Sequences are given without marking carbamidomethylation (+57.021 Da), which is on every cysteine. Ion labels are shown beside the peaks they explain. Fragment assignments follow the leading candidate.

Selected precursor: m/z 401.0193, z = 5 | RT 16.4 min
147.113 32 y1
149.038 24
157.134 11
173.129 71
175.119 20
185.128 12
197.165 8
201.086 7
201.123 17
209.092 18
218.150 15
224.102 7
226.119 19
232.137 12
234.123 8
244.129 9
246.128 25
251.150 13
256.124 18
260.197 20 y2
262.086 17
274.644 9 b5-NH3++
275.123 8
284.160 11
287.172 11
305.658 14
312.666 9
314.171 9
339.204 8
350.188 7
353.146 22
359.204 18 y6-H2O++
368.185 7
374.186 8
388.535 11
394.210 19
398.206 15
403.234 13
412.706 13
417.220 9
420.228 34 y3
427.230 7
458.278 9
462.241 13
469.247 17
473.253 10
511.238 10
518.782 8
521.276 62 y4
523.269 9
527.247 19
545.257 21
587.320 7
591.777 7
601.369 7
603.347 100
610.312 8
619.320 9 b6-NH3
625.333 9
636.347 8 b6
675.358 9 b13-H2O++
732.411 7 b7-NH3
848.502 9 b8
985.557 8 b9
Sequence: KIEHGALVHHSGTITCLK
Confidence: 0.90
Runners-up: none found
PTMs: only the fixed ones | Molecular formula: C87H145N27O25S | Theoretical neutral mass: 2000.0626 Da | Share of listed intensity explained: 22%

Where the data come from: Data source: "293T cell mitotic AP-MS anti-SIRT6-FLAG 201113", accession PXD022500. Source species: Homo sapiens. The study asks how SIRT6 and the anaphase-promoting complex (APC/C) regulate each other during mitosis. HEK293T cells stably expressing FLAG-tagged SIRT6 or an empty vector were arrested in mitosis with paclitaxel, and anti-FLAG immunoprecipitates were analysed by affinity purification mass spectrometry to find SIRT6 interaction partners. The peptides result from digestion with trypsin. Fragmentation by HCD; spectra measured on Q Exactive HF.